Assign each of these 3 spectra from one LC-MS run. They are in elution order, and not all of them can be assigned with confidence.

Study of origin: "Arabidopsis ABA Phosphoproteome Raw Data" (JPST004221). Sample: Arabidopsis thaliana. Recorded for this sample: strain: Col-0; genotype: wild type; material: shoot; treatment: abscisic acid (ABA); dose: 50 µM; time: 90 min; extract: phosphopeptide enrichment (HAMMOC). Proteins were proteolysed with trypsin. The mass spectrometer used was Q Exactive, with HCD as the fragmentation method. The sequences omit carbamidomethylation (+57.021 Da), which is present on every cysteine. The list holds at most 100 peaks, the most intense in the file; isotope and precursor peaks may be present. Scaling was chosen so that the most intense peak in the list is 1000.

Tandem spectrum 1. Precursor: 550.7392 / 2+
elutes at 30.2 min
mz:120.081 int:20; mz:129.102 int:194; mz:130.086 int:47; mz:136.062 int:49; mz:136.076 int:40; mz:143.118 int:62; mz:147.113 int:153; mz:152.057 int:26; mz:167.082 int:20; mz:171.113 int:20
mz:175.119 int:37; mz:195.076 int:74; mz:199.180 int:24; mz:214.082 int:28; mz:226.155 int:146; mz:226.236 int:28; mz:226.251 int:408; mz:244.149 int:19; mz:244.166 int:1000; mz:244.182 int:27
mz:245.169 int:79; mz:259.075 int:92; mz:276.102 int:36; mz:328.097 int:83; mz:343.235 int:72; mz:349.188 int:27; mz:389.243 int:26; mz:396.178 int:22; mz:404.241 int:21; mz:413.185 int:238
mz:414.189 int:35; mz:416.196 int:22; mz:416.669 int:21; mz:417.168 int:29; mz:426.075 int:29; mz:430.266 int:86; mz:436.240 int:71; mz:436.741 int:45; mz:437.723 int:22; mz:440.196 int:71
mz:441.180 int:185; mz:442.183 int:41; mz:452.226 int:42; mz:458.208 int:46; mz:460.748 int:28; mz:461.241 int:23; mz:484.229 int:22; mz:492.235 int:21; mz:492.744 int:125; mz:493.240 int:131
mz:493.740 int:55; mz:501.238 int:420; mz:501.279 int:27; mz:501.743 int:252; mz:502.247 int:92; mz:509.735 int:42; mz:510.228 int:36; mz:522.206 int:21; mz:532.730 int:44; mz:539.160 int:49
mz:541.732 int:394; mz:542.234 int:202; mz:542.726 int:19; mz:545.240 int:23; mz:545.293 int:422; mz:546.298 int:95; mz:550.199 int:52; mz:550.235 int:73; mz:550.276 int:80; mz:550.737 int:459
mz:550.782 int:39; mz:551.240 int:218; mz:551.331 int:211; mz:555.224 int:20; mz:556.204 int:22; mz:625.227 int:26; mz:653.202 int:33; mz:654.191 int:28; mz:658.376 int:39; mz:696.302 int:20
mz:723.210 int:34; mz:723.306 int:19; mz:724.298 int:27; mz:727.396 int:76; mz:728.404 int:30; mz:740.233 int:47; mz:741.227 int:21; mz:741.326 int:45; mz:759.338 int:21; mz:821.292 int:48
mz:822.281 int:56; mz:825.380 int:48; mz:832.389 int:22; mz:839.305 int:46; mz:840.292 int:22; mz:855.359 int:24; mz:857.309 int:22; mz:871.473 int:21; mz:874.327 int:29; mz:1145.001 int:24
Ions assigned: nothing assigned
Top candidate: no peptide assigned
Observed mass: 1099.464 Da

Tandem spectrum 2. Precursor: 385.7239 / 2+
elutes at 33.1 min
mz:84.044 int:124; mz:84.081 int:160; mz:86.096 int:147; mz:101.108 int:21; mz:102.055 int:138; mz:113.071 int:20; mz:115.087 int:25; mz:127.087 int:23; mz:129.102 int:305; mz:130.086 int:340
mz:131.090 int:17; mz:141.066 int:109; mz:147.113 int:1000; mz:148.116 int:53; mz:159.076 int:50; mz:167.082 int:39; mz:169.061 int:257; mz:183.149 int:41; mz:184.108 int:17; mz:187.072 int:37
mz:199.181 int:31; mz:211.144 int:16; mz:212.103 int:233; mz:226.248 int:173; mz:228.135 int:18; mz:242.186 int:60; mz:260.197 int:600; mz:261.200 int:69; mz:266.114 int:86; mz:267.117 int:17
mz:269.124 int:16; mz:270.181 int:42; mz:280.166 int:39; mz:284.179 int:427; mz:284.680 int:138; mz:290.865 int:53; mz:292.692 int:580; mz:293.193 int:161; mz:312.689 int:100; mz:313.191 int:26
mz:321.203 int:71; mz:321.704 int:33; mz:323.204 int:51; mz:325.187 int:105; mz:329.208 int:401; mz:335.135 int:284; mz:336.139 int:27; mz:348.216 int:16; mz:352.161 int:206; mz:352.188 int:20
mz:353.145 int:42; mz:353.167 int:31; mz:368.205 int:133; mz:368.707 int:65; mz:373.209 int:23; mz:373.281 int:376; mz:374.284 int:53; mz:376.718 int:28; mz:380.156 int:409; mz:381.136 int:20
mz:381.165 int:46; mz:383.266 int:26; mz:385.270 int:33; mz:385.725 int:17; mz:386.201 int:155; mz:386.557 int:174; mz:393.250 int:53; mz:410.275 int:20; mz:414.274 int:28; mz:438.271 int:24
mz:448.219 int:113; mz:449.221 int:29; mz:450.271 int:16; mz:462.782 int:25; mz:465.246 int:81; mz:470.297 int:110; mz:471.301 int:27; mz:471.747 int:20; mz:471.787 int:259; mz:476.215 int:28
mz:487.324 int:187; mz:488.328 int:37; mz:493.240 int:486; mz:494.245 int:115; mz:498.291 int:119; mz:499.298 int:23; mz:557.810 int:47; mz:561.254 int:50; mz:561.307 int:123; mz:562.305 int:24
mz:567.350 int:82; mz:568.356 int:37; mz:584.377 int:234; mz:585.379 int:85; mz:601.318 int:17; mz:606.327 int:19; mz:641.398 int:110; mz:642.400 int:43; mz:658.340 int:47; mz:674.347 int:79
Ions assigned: {"147.11": "y(1)", "260.20": "y(2)", "373.28": "y(3)", "487.32": "y(4)", "584.38": "y(5)", "292.69": "y(5) 2+", "641.40": "y(6)", "321.20": "y(6) 2+", "187.07": "b(2)", "129.10": "y(1)-H2O", "130.09": "y(1)-NH3", "242.19": "y(2)-H2O", "470.30": "y(4)-NH3", "567.35": "y(5)-NH3", "284.18": "y(5)-NH3 2+", "312.69": "y(6)-NH3 2+", "169.06": "b(2)-H2O", "266.11": "b(3)-H2O", "380.16": "b(4)-H2O", "493.24": "b(5)-H2O", "606.33": "b(6)-H2O", "102.06": "a(1)", "159.08": "a(2)", "376.72": "precursor-H2O 2+", "385.73": "precursor 2+", "184.11": "int. PN-CO", "212.10": "int. PN", "228.14": "int. NL", "269.12": "int. GPN", "325.19": "int. PNL", "438.27": "int. PNLL", "84.04": "Imm-E-H2O", "84.08": "Imm-K-NH3", "86.10": "Imm-L/I", "101.11": "Imm-K", "131.09": "y(1)-NH3 M+1", "148.12": "y(1) M+1", "261.20": "y(2) M+1", "267.12": "b(3)-H2O M+1", "284.68": "y(5)-NH3 2+ M+1", "293.19": "y(5) 2+ M+1", "313.19": "y(6)-NH3 2+ M+1", "321.70": "y(6) 2+ M+1", "374.28": "y(3) M+1", "471.30": "y(4)-NH3 M+1", "488.33": "y(4) M+1", "494.25": "b(5)-H2O M+1", "568.36": "y(5)-NH3 M+1", "585.38": "y(5) M+1", "642.40": "y(6) M+1"}
Top candidate: EGPNLLK (prob. 95%)
Observed mass: 769.433 Da

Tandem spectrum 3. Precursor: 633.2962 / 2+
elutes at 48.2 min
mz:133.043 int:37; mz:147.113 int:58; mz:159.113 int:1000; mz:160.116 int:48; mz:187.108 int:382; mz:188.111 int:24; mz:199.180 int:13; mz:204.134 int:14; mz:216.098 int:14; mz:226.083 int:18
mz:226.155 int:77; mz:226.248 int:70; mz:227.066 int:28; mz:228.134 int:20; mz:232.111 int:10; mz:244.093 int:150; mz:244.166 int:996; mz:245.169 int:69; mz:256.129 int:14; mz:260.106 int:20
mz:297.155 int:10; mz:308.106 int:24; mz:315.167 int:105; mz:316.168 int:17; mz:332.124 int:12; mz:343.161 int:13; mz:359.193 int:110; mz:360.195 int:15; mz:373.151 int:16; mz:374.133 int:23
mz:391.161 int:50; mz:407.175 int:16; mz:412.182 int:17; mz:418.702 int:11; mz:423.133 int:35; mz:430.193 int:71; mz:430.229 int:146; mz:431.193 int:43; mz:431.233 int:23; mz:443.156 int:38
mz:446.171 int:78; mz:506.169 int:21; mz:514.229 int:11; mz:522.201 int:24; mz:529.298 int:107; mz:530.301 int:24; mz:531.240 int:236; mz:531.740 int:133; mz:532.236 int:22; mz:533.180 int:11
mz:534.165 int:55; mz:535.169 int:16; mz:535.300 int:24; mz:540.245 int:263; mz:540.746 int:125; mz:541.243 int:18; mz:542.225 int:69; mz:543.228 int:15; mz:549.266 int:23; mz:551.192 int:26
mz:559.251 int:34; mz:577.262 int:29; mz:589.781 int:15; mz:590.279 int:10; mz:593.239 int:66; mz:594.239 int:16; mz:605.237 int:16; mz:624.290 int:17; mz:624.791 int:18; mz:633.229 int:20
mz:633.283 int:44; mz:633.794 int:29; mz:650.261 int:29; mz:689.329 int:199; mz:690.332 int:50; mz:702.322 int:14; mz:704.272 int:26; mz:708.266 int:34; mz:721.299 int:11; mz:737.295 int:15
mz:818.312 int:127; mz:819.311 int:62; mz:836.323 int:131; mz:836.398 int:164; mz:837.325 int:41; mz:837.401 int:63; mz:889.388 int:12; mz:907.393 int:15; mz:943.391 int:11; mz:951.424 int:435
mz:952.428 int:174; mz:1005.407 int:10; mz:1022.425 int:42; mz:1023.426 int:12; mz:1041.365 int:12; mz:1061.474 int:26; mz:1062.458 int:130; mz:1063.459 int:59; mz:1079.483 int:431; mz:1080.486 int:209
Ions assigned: nothing assigned
Top candidate: unknown
Observed mass: 1264.578 Da